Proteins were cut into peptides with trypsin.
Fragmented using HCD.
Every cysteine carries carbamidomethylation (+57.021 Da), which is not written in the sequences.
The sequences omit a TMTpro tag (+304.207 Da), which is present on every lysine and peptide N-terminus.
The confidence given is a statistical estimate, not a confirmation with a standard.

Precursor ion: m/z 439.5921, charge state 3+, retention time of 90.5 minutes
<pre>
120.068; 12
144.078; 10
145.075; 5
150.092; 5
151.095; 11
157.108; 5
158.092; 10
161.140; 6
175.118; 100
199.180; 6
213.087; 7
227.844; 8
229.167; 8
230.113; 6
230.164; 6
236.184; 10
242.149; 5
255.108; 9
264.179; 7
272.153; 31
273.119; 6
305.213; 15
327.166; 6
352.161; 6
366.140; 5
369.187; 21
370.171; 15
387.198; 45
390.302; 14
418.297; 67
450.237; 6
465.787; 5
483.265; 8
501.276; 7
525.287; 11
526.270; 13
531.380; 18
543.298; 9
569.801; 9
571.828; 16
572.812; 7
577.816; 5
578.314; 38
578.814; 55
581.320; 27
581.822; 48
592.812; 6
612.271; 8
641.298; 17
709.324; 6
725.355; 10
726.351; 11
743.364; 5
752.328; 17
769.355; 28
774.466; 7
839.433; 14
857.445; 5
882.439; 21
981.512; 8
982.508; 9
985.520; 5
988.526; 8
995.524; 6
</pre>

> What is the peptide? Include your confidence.
LIQDRPDR
Posterior probability: 99%

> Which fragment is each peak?
157.108 is y_1-H2O, 158.092 is y_1-NH3, 175.118 is y_1, 213.087 is int(PD), 242.149 is int(IQ), 272.153 is y_4++, 273.119 is y_2-NH3, 305.213 is tag ion, 369.187 is y_3-H2O, 370.171 is y_3-NH3, 387.198 is y_3, 390.302 is a_1, 418.297 is b_1, 450.237 is y_7++, 465.787 is b_5++, 525.287 is y_4-H2O, 526.270 is y_4-NH3, 531.380 is b_2, 543.298 is y_4, 571.828 is b_7++, 641.298 is y_5-NH3, 769.355 is y_6-NH3, 774.466 is b_4, 882.439 is y_7-NH3

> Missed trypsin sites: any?
Zero missed sites.

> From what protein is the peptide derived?
DNA replication licensing factor MCM7 (MCM7, P33993), residues 520 to 527.